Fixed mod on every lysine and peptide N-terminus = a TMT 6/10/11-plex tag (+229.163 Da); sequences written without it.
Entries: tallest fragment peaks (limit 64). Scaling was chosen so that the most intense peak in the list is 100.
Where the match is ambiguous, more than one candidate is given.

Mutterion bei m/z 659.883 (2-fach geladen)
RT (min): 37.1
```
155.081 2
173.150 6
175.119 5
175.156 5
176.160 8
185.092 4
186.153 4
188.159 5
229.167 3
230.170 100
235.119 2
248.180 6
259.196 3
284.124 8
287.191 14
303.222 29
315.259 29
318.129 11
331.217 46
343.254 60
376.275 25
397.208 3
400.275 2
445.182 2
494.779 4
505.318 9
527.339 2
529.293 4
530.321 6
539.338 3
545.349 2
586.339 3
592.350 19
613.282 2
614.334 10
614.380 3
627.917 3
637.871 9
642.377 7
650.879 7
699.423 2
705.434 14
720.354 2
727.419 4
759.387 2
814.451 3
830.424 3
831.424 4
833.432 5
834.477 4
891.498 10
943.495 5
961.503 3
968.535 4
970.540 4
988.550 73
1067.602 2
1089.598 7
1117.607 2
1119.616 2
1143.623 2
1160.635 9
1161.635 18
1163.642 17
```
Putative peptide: TPGELSEK
Assignment confidence: 99%
Modifications: only the fixed ones; Calculated mass: 1317.7546 Da; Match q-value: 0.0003
Matched peaks:
230.170,intact tag
284.124,PGE internal
303.222,a1
331.217,b1
376.275,y1
397.208,PGEL internal
400.275,a2
494.779,y7++
505.318,y2
586.339,a4
592.350,y3
613.282,PGELSE internal
614.334,b4
650.879,precursor-H2O++
699.423,a5
705.434,y4
727.419,b5
814.451,b6
834.477,y5
891.498,y6
943.495,b7
970.540,y7-H2O
988.550,y7

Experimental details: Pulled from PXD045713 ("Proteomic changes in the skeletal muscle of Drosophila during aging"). Organism(s): Drosophila melanogaster. The sample: run type: fraction series; strain: w1118; material: thorax (skeletal muscle), male; mixed conditions: age 1 week and 8 weeks; fraction: 10. The peptides come from proteins digested with trypsin. Spectra were recorded on Orbitrap Fusion using HCD fragmentation.